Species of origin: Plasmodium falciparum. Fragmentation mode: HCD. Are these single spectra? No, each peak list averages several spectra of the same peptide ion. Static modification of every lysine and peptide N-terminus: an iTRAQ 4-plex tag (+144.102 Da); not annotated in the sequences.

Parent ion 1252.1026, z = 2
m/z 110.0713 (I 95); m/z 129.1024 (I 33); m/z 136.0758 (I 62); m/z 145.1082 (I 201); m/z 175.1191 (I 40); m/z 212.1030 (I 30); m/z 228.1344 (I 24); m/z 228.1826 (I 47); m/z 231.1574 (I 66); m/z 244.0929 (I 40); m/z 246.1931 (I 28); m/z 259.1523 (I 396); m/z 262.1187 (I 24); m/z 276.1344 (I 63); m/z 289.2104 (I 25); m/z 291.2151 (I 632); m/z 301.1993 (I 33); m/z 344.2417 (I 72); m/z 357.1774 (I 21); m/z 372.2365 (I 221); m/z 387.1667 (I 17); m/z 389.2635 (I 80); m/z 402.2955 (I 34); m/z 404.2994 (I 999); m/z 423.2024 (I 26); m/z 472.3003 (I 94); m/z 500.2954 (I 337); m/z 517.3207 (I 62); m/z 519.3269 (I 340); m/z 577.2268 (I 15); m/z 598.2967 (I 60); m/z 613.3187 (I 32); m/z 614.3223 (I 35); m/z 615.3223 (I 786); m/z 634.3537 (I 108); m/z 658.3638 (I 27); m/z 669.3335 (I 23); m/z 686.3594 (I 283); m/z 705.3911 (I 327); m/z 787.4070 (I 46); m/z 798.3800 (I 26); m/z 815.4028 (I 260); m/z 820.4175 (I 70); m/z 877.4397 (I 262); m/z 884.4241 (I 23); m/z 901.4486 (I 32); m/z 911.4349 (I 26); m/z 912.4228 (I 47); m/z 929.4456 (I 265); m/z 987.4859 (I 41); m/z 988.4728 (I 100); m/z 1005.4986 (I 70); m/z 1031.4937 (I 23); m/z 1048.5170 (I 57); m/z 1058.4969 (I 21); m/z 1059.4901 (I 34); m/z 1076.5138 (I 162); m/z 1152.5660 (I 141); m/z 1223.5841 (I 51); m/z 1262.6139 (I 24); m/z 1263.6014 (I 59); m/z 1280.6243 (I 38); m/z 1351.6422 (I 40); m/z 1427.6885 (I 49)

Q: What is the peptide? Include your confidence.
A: NLQDAENFFQFQGDADDLK
Confidence: 99%

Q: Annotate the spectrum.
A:
mz,ion
145.1082,whole tag
231.1574,a1
244.0929,int QD
259.1523,b1
262.1187,int NF
276.1344,int FQ
291.2151,y1
344.2417,a2
357.1774,int LQD
372.2365,b2
404.2994,y2
423.2024,int FFQ
472.3003,a3
500.2954,b3
519.3269,y3
598.2967,b4-NH3
615.3223,b4
634.3537,y4
658.3638,a5
669.3335,b5-NH3
686.3594,b5
705.3911,y5
787.4070,a6
798.3800,b6-NH3
815.4028,b6
820.4175,y6
877.4397,y7
901.4486,a7
911.4349,b7-H2O
912.4228,b7-NH3
929.4456,b7
987.4859,y8-H2O
988.4728,y8-NH3
1005.4986,y8
1048.5170,a8
1058.4969,b8-H2O
1059.4901,b8-NH3
1076.5138,b8
1152.5660,y9
1223.5841,b9
1262.6139,y10-H2O
1263.6014,y10-NH3
1280.6243,y10
1351.6422,b10
1427.6885,y11

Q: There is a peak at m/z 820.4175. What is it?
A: For m/z 820.4175, the assignment is y6: the last 6 residues (DADDLK), charge 1+.

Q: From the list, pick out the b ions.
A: b1, b2, b3, b4, b5, b6, b7, b8, b9 and b10.

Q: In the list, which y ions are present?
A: y1, y2, y3, y4, y5, y6, y7, y8, y9, y10 and y11.